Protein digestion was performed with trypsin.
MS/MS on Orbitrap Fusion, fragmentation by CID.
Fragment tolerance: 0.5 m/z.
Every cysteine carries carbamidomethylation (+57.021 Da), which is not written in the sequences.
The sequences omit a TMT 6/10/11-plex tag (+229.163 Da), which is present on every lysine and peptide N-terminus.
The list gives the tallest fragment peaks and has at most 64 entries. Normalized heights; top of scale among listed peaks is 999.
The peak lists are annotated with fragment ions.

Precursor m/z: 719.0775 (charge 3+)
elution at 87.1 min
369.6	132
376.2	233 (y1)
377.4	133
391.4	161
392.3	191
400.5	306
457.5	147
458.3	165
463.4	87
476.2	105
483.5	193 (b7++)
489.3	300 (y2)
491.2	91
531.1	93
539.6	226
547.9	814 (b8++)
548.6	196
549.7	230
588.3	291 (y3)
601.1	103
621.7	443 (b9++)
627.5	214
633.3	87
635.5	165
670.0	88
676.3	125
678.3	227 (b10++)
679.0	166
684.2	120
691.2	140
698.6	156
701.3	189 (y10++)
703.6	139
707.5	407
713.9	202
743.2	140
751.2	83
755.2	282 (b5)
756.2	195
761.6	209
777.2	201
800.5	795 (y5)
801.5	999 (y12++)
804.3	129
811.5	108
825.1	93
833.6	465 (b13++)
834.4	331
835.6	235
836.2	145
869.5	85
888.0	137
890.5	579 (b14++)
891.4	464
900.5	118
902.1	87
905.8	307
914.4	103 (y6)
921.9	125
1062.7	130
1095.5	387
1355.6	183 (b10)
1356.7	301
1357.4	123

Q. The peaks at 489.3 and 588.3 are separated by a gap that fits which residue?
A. The gap is 99.0, which matches valine (V), residue mass 99.1.

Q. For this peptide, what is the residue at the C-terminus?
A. Residue: lysine (K).

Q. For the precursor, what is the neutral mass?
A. It comes to 2154.211 Da, via (m/z − 1.00728) × 3.

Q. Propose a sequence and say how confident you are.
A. NLPSNPLEFNPDVLK [high, 99%]

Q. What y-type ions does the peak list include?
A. y1, y2, y3, y5, y6, y10 and y12.

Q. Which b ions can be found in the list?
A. b5, b7, b8, b9, b10, b13 and b14.

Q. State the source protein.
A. Isoform 6 of Extended synaptotagmin-2 (ESYT2, A0FGR8-6), residues 547 to 561.

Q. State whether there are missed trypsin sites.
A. No site was missed.